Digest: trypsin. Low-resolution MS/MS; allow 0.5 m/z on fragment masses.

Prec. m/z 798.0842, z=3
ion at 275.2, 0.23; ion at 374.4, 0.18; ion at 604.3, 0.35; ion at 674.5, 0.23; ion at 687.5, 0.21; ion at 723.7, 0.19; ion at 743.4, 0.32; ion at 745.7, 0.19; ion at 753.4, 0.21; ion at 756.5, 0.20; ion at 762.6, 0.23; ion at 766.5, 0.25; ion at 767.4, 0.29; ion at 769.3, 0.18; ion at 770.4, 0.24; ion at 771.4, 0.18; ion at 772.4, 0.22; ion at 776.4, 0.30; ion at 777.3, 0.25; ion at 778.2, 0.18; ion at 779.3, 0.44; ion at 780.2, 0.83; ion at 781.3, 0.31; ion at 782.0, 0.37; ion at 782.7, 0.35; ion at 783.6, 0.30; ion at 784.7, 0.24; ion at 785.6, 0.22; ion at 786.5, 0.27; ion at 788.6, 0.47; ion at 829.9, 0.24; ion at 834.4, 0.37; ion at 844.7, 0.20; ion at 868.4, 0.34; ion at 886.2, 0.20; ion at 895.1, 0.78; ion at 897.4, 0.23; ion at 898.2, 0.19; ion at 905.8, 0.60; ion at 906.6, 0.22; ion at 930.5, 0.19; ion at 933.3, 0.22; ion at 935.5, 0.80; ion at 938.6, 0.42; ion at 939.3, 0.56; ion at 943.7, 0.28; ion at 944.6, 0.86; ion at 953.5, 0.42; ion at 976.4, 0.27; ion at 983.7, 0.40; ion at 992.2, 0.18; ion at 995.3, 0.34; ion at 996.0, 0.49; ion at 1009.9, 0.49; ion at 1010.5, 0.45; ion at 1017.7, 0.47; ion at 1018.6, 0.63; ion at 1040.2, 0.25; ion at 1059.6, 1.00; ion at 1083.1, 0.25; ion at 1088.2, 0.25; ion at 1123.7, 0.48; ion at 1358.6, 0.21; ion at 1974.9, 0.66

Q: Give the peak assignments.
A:
| m/z | ion |
|---|---|
| 275.2 | y3 |
| 374.4 | y4 |
| 687.5 | y7 |
| 834.4 | y8 |
| 935.5 | y9 |
| 674.5 | y13^2 |
| 895.1 | y16^2 |
| 944.6 | y17^2 |
| 604.3 | b5 |
| 767.4 | b6 |
| 1358.6 | b11 |
| 780.2 | b13^2 |
| 897.4 | b15^2 |
| 953.5 | b16^2 |
| 1009.9 | b17^2 |
| 1059.6 | b18^2 |
| 1088.2 | b19^2 |
| 1123.7 | b20^2 |
| 886.2 | y16-H2O^2 |
| 992.2 | y18-H2O^2 |
| 844.7 | b14-H2O^2 |

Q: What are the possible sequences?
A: IDYLVYDYLAEVTM(ox)SLLVGAK, probability 0.99

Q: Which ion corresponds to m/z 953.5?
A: m/z: 953.5 | Ion: b16^2 | Description: the first 16 residues (IDYLVYDYLAEVTMSL), charge 2+

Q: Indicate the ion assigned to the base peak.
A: Peak at m/z 1059.6, assigned b18^2: the first 18 residues (IDYLVYDYLAEVTMSLLV), charge 2+.

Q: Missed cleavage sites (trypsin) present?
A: No missed sites.

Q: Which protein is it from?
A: DUF1446 domain-containing protein (A0A8W8LBU8), residues 69 to 89 (shared; other genes: 1).